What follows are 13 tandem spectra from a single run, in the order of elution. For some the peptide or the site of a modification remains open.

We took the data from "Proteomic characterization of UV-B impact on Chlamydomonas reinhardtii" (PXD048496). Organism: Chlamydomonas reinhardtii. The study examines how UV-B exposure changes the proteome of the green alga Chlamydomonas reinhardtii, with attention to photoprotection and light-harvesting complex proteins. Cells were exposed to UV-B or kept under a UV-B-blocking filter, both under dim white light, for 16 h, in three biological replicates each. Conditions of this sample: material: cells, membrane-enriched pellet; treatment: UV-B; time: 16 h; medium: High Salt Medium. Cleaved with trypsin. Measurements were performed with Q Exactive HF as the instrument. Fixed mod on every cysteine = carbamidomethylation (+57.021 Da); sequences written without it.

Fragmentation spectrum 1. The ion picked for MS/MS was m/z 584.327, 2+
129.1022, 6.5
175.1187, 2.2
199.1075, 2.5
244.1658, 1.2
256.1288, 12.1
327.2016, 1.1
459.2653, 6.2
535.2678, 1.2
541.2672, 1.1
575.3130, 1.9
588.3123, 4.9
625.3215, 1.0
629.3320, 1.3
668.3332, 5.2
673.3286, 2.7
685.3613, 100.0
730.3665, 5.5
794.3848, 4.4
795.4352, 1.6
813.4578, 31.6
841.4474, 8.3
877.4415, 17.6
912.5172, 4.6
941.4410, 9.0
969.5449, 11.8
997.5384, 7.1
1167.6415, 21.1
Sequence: [+27.9949]-AVGVKPEAVNR
How sure: strong, 90%
Chemical formula: C50H86N16O16
Theoretical neutral mass: 1166.6408 Da
Protein match: Uncharacterized protein (CHLRE_13g562850v5, A8HR79)
Matched peaks: 685.3613 = y6 | 813.4578 = y7 | 1167.6415 = precursor | 256.1288 = b3 | 969.5449 = y9 | 459.2653 = y4 | 668.3332 = y6-NH3 | 588.3123 = y5 | 912.5172 = y8 | 199.1075 = b2 | 175.1187 = y1

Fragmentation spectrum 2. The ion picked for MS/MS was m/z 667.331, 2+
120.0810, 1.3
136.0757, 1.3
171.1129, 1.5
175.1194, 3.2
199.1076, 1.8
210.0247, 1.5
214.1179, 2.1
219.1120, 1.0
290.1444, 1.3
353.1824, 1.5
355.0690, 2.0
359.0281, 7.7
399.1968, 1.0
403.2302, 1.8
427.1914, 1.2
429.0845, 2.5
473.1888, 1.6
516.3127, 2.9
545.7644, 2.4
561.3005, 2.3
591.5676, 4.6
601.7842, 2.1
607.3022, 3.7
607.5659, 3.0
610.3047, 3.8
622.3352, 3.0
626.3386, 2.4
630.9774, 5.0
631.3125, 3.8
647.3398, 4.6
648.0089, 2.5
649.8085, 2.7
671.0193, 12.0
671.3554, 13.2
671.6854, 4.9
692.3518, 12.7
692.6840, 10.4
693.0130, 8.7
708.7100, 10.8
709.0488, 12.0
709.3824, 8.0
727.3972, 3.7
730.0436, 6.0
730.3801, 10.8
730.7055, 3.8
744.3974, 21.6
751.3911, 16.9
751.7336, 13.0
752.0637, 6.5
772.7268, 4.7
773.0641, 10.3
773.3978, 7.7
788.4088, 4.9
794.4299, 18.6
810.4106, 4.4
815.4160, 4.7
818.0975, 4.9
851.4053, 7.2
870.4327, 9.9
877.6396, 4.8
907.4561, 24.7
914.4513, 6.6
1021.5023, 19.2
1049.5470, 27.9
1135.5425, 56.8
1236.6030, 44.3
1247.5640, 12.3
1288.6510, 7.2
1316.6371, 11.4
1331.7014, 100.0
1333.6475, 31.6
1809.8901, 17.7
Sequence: PTNNYNNLLDR
How sure: very strong, 99%
Chemical formula: C56H88N18O20
Theoretical neutral mass: 1332.6422 Da
Protein match: Photosystem I P700 chlorophyll a apoprotein A1 (psaA, P12154)
Matched peaks: 1135.5425 = y9 | 1236.6030 = y10 | 1333.6475 = precursor | 907.4561 = y7 | 744.3974 = y6 | 1021.5023 = y8 | 175.1194 = y1 | 516.3127 = y4 | 403.2302 = y3 | 199.1076 = b2 | 171.1129 = a2 | 136.0757 = Imm-Y | 290.1444 = y2 | 427.1914 = b4 | 399.1968 = a4

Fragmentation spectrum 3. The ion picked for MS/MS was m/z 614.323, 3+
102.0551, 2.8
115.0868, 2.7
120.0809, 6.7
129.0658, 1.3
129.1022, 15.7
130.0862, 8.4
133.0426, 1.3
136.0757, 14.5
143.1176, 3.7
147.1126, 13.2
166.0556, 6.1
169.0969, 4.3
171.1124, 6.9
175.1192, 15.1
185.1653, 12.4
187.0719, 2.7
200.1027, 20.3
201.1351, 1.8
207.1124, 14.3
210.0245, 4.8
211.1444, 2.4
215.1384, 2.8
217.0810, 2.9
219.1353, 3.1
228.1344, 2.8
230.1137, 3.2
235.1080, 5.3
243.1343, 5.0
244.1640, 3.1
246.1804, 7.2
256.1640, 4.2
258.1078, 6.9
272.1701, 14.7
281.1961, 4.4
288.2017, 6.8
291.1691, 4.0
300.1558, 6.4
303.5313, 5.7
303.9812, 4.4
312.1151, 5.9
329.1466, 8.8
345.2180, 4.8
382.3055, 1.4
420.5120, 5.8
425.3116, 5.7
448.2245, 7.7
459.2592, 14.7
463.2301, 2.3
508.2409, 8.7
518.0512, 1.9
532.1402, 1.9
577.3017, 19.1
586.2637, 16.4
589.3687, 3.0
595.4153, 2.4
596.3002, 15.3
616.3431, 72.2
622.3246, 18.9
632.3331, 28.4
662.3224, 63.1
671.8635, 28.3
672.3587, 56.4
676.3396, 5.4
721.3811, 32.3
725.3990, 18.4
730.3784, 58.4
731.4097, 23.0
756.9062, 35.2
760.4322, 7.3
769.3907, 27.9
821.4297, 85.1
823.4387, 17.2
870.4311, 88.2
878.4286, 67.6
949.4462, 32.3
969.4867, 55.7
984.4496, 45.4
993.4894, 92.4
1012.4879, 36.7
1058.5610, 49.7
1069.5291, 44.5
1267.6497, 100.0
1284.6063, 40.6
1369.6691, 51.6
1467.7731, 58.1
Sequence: AQEAVVNGRPFSEN[-17.0265]LVK
How sure: moderate, 70%
Matched peaks: 821.4297 = y15^2+ | 672.3587 = y6 | 756.9062 = y14^2+ | 721.3811 = y13^2+ | 671.8635 = y12^2+ | 769.3907 = b8 | 200.1027 = b2 | 622.3246 = y11^2+ | 129.1022 = y1-H2O | 147.1126 = y1 | 329.1466 = b3 | 130.0862 = y1-NH3 | 246.1804 = y2 | 120.0809 = Imm-F | 300.1558 = internal EAV | 312.1151 = b3-NH3 | 102.0551 = Imm-E

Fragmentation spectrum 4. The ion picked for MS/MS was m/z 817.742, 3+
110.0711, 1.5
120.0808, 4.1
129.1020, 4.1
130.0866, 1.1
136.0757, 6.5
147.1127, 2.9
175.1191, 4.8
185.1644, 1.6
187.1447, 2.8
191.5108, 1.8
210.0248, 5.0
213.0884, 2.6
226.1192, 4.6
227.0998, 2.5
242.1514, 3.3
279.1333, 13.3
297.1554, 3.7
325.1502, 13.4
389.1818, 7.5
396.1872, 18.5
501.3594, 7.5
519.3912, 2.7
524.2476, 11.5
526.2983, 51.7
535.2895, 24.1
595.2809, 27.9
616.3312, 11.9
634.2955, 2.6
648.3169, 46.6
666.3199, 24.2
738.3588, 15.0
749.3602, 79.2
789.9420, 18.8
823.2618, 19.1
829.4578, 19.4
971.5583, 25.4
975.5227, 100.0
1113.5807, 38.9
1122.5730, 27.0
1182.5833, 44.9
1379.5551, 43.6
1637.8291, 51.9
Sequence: [+27.9949]-DILRPPPTGFM[+15.9949]PENVAHPYQK
How sure: very weak, 35%
Matched peaks: 975.5227 = b9 | 526.2983 = b4 | 1182.5833 = y10 | 1122.5730 = b10 | 535.2895 = y4 | 389.1818 = internal PYQ | 136.0757 = Imm-Y | 129.1020 = y1-H2O | 120.0808 = Imm-F | 147.1127 = y1 | 110.0711 = Imm-H | 130.0866 = y1-NH3

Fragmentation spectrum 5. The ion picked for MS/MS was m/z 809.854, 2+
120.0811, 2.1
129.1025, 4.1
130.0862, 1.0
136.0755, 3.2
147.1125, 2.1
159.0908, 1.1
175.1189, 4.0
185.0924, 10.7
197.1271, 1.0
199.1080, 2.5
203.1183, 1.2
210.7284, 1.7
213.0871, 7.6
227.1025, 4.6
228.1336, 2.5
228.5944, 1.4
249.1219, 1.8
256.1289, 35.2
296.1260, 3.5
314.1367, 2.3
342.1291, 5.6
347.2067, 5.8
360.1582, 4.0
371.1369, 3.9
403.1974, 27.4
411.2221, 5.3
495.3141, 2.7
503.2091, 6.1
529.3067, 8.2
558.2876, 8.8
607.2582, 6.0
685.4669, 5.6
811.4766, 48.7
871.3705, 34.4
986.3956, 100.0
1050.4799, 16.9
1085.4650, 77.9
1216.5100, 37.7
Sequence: [+27.9949]-GVAFMVDNCSYTAR
How sure: strong, 85%
Chemical formula: C68H103N19O23S2
Theoretical neutral mass: 1617.6916 Da
Protein match: Acetohydroxy-acid reductoisomerase (CHLRE_10g434750v5, A8IAT4)
Matched peaks: 986.3956 = y8 | 1085.4650 = y9 | 1216.5100 = y10 | 256.1289 = b3 | 871.3705 = y7 | 403.1974 = b4 | 185.0924 = b2 | 347.2067 = y3 | 175.1189 = y1 | 136.0755 = Imm-Y | 228.1336 = a3 | 120.0811 = Imm-F

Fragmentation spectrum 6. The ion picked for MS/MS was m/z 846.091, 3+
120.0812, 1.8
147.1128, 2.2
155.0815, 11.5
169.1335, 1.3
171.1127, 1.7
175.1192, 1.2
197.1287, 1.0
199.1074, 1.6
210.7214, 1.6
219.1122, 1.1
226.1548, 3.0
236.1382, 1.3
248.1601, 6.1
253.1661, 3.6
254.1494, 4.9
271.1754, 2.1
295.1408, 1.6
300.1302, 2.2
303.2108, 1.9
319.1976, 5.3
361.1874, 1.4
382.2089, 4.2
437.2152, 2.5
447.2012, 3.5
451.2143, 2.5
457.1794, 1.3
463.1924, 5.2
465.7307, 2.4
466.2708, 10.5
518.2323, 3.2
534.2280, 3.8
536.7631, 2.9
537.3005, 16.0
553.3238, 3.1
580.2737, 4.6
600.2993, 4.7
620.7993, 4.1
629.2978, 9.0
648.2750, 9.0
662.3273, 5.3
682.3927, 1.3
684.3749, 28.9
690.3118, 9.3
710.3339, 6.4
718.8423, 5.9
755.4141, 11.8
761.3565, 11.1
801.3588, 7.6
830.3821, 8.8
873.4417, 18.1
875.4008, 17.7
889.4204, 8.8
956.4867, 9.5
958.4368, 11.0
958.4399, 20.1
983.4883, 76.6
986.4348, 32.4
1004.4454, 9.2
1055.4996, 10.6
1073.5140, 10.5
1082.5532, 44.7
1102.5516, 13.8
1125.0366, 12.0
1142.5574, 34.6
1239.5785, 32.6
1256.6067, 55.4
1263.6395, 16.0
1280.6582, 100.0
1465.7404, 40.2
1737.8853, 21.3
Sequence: GPVQNLDD[-18.0106]HLANPTVNNAFAFATK
How sure: weak, 45%
Alternatives: GPVQNLD[-18.0106]DHLANPTVNNAFAFATK, weak, 45%
Localization is not certain.
Matched peaks (best match): 1280.6582 = y12 | 983.4883 = y9 | 1256.6067 = b12 | 1082.5532 = y10 | 1465.7404 = y14 | 1142.5574 = b11 | 1239.5785 = b12-NH3 | 684.3749 = y6 | 537.3005 = y5 | 1263.6395 = y12-NH3 | 755.4141 = y7 | 155.0815 = b2 | 958.4368 = b9 | 466.2708 = y4 | 248.1601 = y2 | 718.8423 = b14-H2O^2+ | 319.1976 = y3 | 463.1924 = internal LDD[-18.0106]H | 254.1494 = b3 | 382.2089 = b4 | 447.2012 = internal NNAF | 226.1548 = a3 | 437.2152 = internal AFAF | 300.1302 = internal NNA | 147.1128 = y1 | 120.0812 = Imm-F | 171.1127 = internal PT-CO | 199.1074 = internal PT | 236.1382 = b3-H2O | 169.1335 = internal PV-CO | 219.1122 = internal AF | 197.1287 = internal PV

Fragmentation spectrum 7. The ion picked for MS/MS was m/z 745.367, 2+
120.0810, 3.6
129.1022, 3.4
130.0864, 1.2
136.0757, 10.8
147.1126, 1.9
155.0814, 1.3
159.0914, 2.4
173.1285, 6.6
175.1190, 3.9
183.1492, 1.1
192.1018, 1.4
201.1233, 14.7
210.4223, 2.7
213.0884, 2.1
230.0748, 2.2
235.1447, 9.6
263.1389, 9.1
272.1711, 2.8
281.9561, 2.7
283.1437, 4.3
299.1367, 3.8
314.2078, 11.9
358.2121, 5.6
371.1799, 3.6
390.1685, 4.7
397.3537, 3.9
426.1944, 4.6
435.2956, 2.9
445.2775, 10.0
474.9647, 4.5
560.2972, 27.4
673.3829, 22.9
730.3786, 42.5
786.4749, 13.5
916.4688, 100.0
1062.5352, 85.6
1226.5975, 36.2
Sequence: VYYFWGLQQER via the M+1 peak
How sure: very strong, 98%
Chemical formula: C72H97N17O18
Theoretical neutral mass: 1487.7197 Da
Protein match: Tim44-like domain-containing protein (CHLRE_16g660800v5, A0A2K3CTI6)
Matched peaks: 916.4688 = y7 | 730.3786 = y6 | 1226.5975 = y9 | 136.0757 = Imm-Y | 235.1447 = a2 | 263.1389 = b2 | 426.1944 = b3 | 175.1190 = y1 | 120.0810 = Imm-F | 159.0914 = Imm-W

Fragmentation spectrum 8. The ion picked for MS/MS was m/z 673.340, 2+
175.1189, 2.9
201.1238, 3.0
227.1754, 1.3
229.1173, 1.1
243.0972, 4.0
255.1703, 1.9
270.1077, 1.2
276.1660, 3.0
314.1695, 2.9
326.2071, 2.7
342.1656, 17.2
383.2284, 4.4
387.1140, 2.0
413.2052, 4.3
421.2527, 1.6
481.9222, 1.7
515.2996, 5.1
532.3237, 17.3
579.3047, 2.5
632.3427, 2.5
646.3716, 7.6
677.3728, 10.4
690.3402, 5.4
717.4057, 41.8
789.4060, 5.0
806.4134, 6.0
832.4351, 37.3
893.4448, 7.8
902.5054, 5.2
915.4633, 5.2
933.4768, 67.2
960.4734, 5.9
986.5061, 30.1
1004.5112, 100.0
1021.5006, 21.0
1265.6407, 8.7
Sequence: [+27.9949]-DVVATDANPFLR
How sure: strong, 85%
Chemical formula: C59H92N16O20
Theoretical neutral mass: 1344.6674 Da
Protein match: mitochondrial processing peptidase (CHLRE_12g523850v5, A8J5P7)
Matched peaks: 1004.5112 = y9 | 933.4768 = y8 | 717.4057 = y6 | 832.4351 = y7 | 986.5061 = y9-H2O | 532.3237 = y4 | 342.1656 = b3 | 646.3716 = y5 | 915.4633 = y8-H2O | 515.2996 = y4-NH3 | 413.2052 = b4 | 243.0972 = b2 | 314.1695 = a3 | 175.1189 = y1

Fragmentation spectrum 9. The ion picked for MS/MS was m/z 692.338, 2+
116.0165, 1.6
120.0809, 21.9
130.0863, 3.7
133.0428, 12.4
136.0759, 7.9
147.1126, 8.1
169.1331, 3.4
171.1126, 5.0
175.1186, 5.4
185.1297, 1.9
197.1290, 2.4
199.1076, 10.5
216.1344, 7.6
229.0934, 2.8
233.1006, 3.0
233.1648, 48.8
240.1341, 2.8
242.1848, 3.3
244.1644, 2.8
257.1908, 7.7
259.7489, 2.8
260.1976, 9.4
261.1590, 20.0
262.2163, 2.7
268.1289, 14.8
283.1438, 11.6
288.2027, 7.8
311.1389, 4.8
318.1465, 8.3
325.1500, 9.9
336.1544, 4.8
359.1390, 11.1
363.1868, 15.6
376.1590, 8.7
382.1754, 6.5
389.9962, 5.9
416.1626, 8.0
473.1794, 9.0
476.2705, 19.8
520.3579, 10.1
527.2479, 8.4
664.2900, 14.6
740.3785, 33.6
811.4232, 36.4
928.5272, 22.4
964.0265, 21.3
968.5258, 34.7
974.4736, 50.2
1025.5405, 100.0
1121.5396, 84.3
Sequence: [+27.9949]-GLCGGYNNFIIK
How sure: strong, 90%
Chemical formula: C62H94N16O18S
Theoretical neutral mass: 1382.6653 Da
Protein match: ATP synthase gamma chain, chloroplastic (ATPC, P12113)
Matched peaks: 1025.5405 = y9 | 968.5258 = y8 | 120.0809 = Imm-F | 133.0428 = Imm-C(cam) | 359.1390 = b3 | 199.1076 = b2 | 520.3579 = y4 | 260.1976 = y2 | 473.1794 = b5 | 376.1590 = internal NNF | 147.1126 = y1 | 416.1626 = b4 | 136.0759 = Imm-Y | 171.1126 = a2 | 130.0863 = y1-NH3 | 242.1848 = y2-H2O

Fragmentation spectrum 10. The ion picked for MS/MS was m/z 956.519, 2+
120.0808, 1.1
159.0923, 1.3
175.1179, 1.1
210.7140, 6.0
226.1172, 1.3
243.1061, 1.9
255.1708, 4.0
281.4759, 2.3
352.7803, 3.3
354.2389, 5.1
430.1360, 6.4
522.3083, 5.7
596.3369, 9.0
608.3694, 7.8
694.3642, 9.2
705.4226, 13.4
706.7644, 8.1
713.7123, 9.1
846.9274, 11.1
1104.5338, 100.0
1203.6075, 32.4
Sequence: [+27.9949]-IIVNQIVGPQQGDAYLR
How sure: strong, 85%
Chemical formula: C85H138N24O26
Theoretical neutral mass: 1911.0214 Da
Matched peaks: 1104.5338 = y10 | 1203.6075 = y11 | 694.3642 = y6 | 596.3369 = b5 | 522.3083 = y4 | 354.2389 = b3 | 255.1708 = b2 | 243.1061 = internal NQ | 226.1172 = internal PQ | 175.1179 = y1

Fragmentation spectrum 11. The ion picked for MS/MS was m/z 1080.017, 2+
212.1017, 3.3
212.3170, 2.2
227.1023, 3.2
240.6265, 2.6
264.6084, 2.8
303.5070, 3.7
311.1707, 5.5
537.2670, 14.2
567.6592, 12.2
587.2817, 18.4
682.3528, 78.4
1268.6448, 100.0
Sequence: VPNPEMGYPGGIFDPFGFSK via the M+3 peak
How sure: weak, 60%
Matched peaks: 1268.6448 = y12 | 682.3528 = y6 | 587.2817 = internal PGGIFD | 537.2670 = b5 | 311.1707 = b3 | 212.1017 = internal PN | 227.1023 = internal PE

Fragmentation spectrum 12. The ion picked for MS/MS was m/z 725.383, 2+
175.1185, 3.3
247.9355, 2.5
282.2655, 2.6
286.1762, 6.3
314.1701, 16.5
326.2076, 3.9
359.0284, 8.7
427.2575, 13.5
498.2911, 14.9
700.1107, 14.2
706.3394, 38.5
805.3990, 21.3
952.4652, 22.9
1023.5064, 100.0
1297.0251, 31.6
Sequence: [+27.9949]-TALIAFVATETER
How sure: strong, 90%
Chemical formula: C64H104N16O22
Theoretical neutral mass: 1448.7511 Da
Protein match: Uncharacterized protein (CHLRE_02g142206v5, A0A2K3E4D4)
Matched peaks: 1023.5064 = y9 | 706.3394 = y6 | 952.4652 = y8 | 805.3990 = y7 | 314.1701 = b3 | 498.2911 = b5 | 427.2575 = b4 | 286.1762 = a3 | 175.1185 = y1

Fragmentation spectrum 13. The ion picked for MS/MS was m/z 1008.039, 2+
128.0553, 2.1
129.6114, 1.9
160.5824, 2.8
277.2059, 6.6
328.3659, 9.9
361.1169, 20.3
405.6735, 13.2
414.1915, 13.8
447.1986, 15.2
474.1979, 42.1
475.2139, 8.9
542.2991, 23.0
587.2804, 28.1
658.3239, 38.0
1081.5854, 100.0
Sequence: [+27.9949]-M[+15.9949]NALLALYGIVAAQPAAQR
How sure: weak, 40%
Matched peaks: 474.1979 = b4 | 658.3239 = b6 | 587.2804 = b5 | 542.2991 = y5 | 361.1169 = b3